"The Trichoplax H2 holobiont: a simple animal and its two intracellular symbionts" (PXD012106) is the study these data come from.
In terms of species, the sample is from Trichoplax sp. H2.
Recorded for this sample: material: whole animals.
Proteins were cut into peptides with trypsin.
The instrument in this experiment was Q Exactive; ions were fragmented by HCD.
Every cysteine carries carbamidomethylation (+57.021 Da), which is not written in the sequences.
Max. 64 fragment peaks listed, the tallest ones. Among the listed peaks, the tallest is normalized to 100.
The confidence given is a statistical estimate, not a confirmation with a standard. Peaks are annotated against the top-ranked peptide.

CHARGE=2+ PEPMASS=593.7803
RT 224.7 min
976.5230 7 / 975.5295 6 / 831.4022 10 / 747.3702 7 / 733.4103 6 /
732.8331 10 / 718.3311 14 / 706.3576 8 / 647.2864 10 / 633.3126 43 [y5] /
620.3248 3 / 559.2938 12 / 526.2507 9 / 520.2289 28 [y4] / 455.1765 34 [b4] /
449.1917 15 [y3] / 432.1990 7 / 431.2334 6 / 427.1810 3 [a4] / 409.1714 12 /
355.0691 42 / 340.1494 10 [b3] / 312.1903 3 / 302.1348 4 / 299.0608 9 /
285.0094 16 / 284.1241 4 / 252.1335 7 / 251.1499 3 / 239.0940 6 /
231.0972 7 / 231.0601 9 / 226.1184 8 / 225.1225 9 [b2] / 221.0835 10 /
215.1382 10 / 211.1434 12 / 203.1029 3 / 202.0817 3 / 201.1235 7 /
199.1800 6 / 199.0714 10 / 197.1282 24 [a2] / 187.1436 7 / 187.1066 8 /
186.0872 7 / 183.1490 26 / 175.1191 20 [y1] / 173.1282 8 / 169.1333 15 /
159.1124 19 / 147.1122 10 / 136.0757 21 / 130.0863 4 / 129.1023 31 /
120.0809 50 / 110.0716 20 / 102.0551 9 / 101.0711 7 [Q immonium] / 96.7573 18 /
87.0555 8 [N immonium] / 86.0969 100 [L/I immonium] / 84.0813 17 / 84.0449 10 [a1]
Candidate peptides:
1. [Gln->pyro-Glu]-QIDDVLANCR (99%)
Elemental formula: C48H79N15O18S; Precursor error: +1.0 ppm; Explained intensity: 35%; Protein match: NADP-dependent oxidoreductase domain-containing protein (TRIADDRAFT_29280, B3S4W9); Residues: 169-178